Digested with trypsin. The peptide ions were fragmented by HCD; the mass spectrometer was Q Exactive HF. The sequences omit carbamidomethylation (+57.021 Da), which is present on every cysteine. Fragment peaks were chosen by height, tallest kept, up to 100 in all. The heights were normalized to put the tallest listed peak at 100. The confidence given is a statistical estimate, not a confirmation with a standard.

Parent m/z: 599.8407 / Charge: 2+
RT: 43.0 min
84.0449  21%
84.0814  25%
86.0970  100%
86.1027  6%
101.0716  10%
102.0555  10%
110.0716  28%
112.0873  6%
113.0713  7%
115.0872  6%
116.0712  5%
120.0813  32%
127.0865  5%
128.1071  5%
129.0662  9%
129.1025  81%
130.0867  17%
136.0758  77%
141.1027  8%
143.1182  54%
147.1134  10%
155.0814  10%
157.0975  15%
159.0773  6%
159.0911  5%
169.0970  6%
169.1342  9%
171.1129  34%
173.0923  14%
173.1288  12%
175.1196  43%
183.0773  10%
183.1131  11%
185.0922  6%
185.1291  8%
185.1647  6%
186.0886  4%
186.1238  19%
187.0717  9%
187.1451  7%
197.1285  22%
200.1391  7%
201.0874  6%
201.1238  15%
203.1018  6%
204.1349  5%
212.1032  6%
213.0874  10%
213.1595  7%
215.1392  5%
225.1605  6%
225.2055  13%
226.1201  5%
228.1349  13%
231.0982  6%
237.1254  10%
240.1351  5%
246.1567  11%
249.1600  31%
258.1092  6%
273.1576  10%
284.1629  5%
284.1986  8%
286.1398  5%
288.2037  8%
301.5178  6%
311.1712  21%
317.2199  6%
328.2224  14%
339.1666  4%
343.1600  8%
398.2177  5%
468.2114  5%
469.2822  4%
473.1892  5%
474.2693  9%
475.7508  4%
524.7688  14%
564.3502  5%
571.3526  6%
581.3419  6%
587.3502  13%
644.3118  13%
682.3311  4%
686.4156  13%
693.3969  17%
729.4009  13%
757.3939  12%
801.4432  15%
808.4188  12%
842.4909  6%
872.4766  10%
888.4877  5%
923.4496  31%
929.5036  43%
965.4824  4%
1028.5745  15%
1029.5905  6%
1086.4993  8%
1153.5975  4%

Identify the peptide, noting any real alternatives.
AVVGADVLVEAR [0.90]

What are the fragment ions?
L/I immonium (86.0970); a2 (143.1182); y9 (929.5036); y1 (175.1196); b2 (171.1129); E-H2O immonium (84.0449); y7 (801.4432); y10 (1028.5745); y6 (686.4156); y5 (587.3502); VGA internal (228.1349); y2 (246.1567); y8 (872.4766); E immonium (102.0555); y4 (474.2693); VGAD internal (343.1600); R-NH3 immonium (112.0873); ADV internal (286.1398)
Probable second peptide in the scan: LYDDELIYR (2+), giving y4 (564.3502); y5 (693.3969); y6 (808.4188); y7 (923.4496)